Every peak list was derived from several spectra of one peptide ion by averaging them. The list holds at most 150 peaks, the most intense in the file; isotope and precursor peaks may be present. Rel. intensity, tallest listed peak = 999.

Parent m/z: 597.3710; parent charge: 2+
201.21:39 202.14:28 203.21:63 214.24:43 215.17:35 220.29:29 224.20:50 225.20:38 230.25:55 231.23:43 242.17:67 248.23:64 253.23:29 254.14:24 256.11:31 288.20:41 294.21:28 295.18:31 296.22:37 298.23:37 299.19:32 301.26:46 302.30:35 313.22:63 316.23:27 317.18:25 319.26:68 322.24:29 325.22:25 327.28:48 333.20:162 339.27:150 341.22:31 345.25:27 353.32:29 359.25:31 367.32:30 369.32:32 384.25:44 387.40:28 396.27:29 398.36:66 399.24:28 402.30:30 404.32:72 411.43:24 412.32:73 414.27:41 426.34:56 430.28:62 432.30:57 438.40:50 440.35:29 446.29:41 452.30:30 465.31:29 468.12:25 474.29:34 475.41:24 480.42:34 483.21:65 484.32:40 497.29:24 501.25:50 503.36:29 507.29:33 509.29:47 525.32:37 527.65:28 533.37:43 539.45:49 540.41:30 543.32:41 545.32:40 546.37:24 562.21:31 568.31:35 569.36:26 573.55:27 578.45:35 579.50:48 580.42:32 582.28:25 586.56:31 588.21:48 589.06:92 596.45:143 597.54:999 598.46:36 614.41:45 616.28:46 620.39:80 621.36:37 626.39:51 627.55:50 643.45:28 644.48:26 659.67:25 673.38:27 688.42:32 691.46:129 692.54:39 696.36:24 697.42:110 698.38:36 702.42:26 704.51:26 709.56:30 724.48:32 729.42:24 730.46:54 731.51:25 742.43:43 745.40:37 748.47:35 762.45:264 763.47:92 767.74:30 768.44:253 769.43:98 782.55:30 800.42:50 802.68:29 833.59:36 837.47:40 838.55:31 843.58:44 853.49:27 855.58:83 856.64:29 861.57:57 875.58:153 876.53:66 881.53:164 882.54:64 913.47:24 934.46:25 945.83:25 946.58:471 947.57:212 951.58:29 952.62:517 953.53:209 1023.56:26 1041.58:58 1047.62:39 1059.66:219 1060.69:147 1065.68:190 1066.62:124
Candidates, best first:
  KL[Label:13C(6)]AIAASSLWK [0.99]
Modified residues: a heavy SILAC label on L2 | Theoretical neutral mass: 1192.7275 Da | Species: Escherichia coli
Fragment matches: [(946.58, "y9"), (762.45, "y7"), (947.57, "y9 iso1"), (1065.68, "y10"), (333.20, "y2"), (875.58, "y8"), (691.46, "y6"), (1066.62, "y10 iso1"), (763.47, "y7 iso1"), (620.39, "y5"), (404.32, "a4"), (319.26, "b3"), (876.53, "y8 iso1"), (248.23, "b2"), (432.30, "b4"), (861.57, "b9"), (230.25, "b2-H2O"), (730.46, "b8-H2O"), (438.40, "y8(2+)"), (301.26, "b3-H2O"), (843.58, "b9-H2O"), (533.37, "y4"), (446.29, "y3"), (414.27, "b4-H2O"), (692.54, "y6 iso1"), (745.40, "y7-NH3"), (621.36, "y5 iso1"), (748.47, "b8"), (503.36, "b5"), (220.29, "a2"), (643.45, "b7-H2O"), (673.38, "y6-H2O"), (316.23, "y2-NH3")]

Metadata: The material is from Escherichia coli. For these spectra the fragmentation method was HCD. The fragment scans are low resolution (about ±0.5 m/z).